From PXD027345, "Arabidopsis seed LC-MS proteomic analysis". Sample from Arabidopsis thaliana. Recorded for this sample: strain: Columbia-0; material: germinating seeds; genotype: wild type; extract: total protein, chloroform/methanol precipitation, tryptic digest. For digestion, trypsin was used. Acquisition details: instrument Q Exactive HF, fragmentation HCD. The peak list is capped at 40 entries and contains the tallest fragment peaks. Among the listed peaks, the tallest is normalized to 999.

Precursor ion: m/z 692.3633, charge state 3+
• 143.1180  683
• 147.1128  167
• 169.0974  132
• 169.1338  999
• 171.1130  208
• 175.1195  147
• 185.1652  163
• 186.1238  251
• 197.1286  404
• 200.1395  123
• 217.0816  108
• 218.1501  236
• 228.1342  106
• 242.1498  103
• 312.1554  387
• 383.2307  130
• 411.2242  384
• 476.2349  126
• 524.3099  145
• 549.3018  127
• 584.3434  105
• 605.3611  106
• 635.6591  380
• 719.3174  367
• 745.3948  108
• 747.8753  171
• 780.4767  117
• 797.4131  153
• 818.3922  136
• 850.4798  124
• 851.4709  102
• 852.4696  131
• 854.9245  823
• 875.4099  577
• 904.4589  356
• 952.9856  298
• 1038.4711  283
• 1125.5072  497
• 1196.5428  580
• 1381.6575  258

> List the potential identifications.
AVPVDVIK[Carbamidomethyl]ASYGVNEEEAK
Certainty: highly likely, 90%

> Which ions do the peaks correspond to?
147.1128 (y1 +K), 218.1501 (y2 +A), 476.2349 (y4 +EE), 719.3174 (y6 +NE), 818.3922 (y7 +V), 875.4099 (y8 +G), 1038.4711 (y9 +Y), 1125.5072 (y10 +S), 1196.5428 (y11 +A), 1381.6575 (y12 +K[Carbamidomethyl]), 747.8753 (y13^2 +I), 797.4131 (y14^2 +V), 854.9245 (y15^2 +D), 904.4589 (y16^2 +V), 952.9856 (y17^2 +P), 635.6591 (y17^3), 171.1130 (b2 +AV), 200.1395 (y2-H2O), 143.1180 (a2), 169.1338 (int. VP-CO), 197.1286 (int. VP), 312.1554 (int. PVD), 411.2242 (int. VPVD), 524.3099 (int. PVDVI)